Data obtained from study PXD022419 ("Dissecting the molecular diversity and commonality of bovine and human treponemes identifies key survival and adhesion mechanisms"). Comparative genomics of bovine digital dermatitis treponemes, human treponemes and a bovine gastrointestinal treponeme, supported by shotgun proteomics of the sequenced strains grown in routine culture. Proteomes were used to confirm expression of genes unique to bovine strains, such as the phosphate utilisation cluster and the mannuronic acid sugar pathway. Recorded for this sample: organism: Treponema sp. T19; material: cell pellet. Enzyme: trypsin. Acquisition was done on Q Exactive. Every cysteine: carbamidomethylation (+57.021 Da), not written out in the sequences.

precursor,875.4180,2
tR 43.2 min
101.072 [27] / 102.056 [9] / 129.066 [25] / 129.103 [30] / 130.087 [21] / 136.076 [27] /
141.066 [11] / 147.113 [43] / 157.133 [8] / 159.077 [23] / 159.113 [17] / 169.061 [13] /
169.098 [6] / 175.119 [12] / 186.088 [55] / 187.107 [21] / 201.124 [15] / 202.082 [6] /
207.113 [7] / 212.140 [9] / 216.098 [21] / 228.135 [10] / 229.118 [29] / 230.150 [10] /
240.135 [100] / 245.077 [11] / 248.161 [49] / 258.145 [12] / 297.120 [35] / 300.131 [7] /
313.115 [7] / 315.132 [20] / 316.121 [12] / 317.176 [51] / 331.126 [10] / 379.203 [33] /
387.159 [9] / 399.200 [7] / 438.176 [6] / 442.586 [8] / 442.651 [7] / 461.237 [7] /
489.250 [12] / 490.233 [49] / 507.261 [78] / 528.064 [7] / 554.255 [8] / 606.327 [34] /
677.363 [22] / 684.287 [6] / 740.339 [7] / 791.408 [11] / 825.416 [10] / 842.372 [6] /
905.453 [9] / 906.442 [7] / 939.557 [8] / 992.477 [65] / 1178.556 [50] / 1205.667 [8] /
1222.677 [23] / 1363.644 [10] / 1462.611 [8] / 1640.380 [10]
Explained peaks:
m/z 147.113: y1
m/z 248.161: y2
m/z 379.203: y3
m/z 507.261: y4
m/z 606.327: y5
m/z 677.363: y6
m/z 791.408: y7
m/z 905.453: y8
m/z 992.477: y9
m/z 1178.556: y10
m/z 1363.644: y12
m/z 159.077: b2
m/z 258.145: b3
m/z 129.103: y1-H2O
m/z 130.087: y1-NH3
m/z 489.250: y4-H2O
m/z 490.233: y4-NH3
m/z 141.066: b2-H2O
m/z 240.135: b3-H2O
m/z 554.255: b6-H2O
m/z 740.339: b7-H2O
m/z 230.150: a3
m/z 159.113: internal SV-CO
m/z 169.098: internal SV-H2O
m/z 186.088: internal GQ
m/z 187.107: internal SV
m/z 201.124: internal VE-CO
m/z 202.082: internal SN
m/z 228.135: internal VQ
m/z 229.118: internal VE
m/z 297.120: internal EGQ-H2O
m/z 300.131: internal NNA
m/z 315.132: internal EGQ
m/z 387.159: internal SNNA
m/z 399.200: internal NNAV
m/z 101.072: Imm-Q
m/z 102.056: Imm-E
Possible sequences:
  ASVEGQWSNNAVQMTK (99%)
Modified residues: none | Molecular formula: C73H116N22O26S | Monoisotopic mass: 1748.8152 Da | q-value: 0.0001 | From protein: Methionine--tRNA ligase (metG, A0AA87NRE7) | Residues: 205-220 | Neutral mass: 1748.821 Da